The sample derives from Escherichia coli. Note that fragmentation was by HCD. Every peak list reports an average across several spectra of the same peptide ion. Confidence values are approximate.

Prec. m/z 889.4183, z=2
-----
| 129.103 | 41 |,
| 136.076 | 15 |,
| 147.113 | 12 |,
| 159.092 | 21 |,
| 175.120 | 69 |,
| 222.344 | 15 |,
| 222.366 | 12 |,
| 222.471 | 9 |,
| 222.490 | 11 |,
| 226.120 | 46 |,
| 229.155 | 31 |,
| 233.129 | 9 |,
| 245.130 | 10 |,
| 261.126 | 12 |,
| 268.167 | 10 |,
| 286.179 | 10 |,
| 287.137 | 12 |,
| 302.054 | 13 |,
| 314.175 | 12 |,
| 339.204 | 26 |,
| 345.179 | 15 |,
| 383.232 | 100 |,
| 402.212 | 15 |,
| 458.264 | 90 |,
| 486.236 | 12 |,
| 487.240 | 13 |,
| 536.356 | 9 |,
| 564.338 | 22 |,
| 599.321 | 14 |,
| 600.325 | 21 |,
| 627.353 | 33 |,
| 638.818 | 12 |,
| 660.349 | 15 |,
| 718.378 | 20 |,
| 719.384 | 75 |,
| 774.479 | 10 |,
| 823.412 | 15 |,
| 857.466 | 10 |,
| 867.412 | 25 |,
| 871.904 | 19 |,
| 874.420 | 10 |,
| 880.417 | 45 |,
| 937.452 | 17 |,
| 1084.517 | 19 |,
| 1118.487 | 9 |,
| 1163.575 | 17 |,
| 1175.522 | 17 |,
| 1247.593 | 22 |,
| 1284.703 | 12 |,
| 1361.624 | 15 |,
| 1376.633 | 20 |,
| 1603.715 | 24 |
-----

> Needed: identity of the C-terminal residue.
It is arginine (R).

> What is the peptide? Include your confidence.
STGREYFNYGWLER, 0.99

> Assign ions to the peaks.
136.076 Y immonium; 159.092 W immonium; 175.120 y1; 287.137 y2-NH3; 402.212 b4; 486.236 internal-GWLE; 660.349 y5; 823.412 y6; 880.417 precursor-H2O++; 937.452 y7; 1084.517 y8; 1118.487 b9; 1175.522 b10; 1247.593 y9; 1361.624 b11; 1376.633 y10; 1603.715 b13